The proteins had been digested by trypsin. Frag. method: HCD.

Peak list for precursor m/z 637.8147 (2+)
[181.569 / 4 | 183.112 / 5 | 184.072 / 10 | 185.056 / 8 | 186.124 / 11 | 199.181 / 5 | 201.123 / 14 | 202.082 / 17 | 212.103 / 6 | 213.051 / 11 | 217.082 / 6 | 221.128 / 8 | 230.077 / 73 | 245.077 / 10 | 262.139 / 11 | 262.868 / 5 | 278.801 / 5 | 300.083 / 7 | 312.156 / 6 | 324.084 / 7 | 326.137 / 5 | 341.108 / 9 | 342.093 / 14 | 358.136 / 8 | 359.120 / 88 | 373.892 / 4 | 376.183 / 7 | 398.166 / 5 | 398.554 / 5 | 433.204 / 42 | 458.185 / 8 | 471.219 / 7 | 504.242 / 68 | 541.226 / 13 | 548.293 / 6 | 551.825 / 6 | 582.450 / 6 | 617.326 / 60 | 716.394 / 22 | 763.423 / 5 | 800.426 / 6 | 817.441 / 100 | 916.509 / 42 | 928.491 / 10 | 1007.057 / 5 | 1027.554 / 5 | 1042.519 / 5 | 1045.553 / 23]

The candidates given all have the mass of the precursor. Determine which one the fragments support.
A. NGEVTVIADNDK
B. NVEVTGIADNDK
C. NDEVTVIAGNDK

Candidate C, NDEVTVIAGNDK. Matched ions (b and y): 2 for A, 2 for B and 12 for C.

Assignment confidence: very high
Labelled peaks: 183.112 is int. VT-H2O | 201.123 is int. VT | 202.082 is a2 | 213.051 is b2-NH3 | 217.082 is int. DE-CO | 230.077 is b2 | 245.077 is int. DE | 262.139 is y2 | 341.108 is b3-H2O | 342.093 is b3-NH3 | 358.136 is int. AGND | 359.120 is b3 | 376.183 is y3 | 433.204 is y4 | 458.185 is b4 | 504.242 is y5 | 541.226 is b5-H2O | 617.326 is y6 | 716.394 is y7 | 817.441 is y8 | 916.509 is y9 | 1045.553 is y10